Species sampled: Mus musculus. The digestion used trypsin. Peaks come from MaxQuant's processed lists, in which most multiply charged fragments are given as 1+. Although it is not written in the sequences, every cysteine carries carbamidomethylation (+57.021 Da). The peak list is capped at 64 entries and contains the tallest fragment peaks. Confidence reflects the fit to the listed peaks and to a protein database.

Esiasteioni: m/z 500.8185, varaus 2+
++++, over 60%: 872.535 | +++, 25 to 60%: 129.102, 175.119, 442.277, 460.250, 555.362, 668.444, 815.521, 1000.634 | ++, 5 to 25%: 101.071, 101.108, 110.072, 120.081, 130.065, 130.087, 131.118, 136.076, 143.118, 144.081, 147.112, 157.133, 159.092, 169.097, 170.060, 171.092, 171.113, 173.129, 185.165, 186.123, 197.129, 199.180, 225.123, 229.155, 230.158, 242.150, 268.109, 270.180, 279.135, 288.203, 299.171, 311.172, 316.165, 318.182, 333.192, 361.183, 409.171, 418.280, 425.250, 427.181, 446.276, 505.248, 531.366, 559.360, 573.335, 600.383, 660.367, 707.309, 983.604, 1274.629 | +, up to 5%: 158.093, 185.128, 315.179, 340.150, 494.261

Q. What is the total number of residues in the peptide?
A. Length: 9 residues.

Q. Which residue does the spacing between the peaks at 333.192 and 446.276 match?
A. Observed difference: 113.084. Matching residue: leucine or isoleucine (L/I). Residue mass: 113.084.

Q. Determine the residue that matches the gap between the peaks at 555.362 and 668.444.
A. Gap: 113.082 | Match: leucine or isoleucine (L/I) | Residue mass: 113.084

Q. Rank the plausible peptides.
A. KGFIIPGLR
Confidence: very strong, 99%
Could also be: -

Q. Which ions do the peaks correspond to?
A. 872.535 is y8, 1000.634 is precursor, 442.277 is y4, 555.362 is y5, 668.444 is y6, 815.521 is y7, 175.119 is y1, 120.081 is immonium F, 425.250 is y4-NH3, 288.203 is y2, 446.276 is b4, 559.360 is b5, 418.280 is a4, 531.366 is a5, 143.118 is internal GL-CO, 169.097 is b2-NH3, 186.123 is b2, 101.108 is a1, 171.113 is internal GL, 333.192 is b3, 318.182 is internal GFI, 316.165 is b3-NH3, 315.179 is b3-H2O, 158.093 is y1-NH3

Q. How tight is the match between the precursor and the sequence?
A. A theoretical m/z of 500.8187 puts the error at -0.5 ppm.

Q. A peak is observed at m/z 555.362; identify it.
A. The m/z 555.362 peak is y5, meaning the last 5 residues (IPGLR), charge 1+.

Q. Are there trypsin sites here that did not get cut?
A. Yes, 1; the enzyme did not cut after K1.

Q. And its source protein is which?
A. Pyruvate dehydrogenase E1 component subunit alpha, testis-specific form, mitochondrial (Pdha2, P35487), residues 246 to 254.